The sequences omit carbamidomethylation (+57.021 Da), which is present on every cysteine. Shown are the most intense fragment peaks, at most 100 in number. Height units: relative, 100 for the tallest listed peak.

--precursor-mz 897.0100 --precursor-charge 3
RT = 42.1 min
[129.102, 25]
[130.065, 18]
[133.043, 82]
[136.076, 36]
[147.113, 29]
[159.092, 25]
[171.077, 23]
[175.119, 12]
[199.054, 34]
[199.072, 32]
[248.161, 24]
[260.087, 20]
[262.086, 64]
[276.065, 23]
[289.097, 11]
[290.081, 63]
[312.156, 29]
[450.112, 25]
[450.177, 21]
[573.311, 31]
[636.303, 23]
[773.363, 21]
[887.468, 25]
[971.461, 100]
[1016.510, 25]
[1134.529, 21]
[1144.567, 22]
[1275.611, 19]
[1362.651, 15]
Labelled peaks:
y1: 147.113
y2: 248.161
y5: 636.303
y6: 773.363
y8: 971.461
y9: 1134.529
b2: 290.081
b3: 450.112
y1-H2O: 129.102
a1: 133.043
a2: 262.086
SGD internal: 260.087
CD internal: 276.065
CQ internal: 289.097
immonium Y: 136.076
immonium W: 159.092
Interpretation: CECDEGWSGDACQYPTHCDLTK
Estimated confidence: 0.90
Modified residues: only the fixed ones; Calculated monoisotopic mass: 2687.9985 Da; Matched intensity: 66%; Source protein: Integrin beta-like protein 1 (ITGBL1, A0A9L0SZM1); Species: Equus caballus; Neutral mass: 2688.008 Da; Residues whose order the peaks leave open: C1-E2, D4-Q13, P15-T16, C18-L20
Probably mixed in: DTLTSMQESQVAQQAR, charge 2, m/z 896.93; its peaks: y1 175.119, y5 573.311, y8 887.468, y9 1016.510, y10 1144.567, y11 1275.611, y12 1362.651

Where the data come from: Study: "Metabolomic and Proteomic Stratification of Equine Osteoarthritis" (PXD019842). The sample under study is from Equus caballus. Experimental condition: material: synovial fluid; extract: ProteoMiner depleted. The protein sample was treated with trypsin for digestion. Measurements were performed with Q Exactive as the instrument.